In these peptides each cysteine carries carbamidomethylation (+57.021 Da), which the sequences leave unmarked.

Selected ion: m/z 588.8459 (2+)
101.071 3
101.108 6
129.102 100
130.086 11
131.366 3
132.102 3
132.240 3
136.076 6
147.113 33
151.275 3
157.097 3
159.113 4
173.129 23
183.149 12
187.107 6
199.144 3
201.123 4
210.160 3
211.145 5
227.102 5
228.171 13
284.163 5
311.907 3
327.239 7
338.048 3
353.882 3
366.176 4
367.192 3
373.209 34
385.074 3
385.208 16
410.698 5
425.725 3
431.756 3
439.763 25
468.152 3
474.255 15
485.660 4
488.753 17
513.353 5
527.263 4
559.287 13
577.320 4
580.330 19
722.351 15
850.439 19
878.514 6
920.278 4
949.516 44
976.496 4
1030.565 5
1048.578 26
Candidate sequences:
* KVVKYWPEK (confident)
Modifications: none | Calculated mass: 1175.6703 Da | Explained intensity: 64% | Cleavages seen: 7 of 8 | Protein match: E3 ubiquitin-protein ligase UHRF1 (UHRF1, Q96T88)
What each peak is:
m/z 147.11: y1
m/z 373.21: y3
m/z 559.29: y4
m/z 722.35: y5
m/z 850.44: y6
m/z 425.73: y6(2+)
m/z 949.52: y7
m/z 1048.58: y8
m/z 228.17: b2
m/z 327.24: b3
m/z 1030.57: b8
m/z 129.10: y1-H2O
m/z 130.09: y1-NH3
m/z 210.16: b2-H2O
m/z 211.15: b2-NH3
m/z 101.11: a1
m/z 580.33: p-NH3(2+)
m/z 199.14: int VV
m/z 227.10: int PE
m/z 136.08: imm(Y)

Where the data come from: The biological material was derived from Homo sapiens. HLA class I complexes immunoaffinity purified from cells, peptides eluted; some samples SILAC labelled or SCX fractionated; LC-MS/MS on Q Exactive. Experimental condition: strain: SUP-B15; material: cells; extract: HLA class I bound peptides (immunoprecipitation); method: Q Exactive. The data were collected using HCD fragmentation.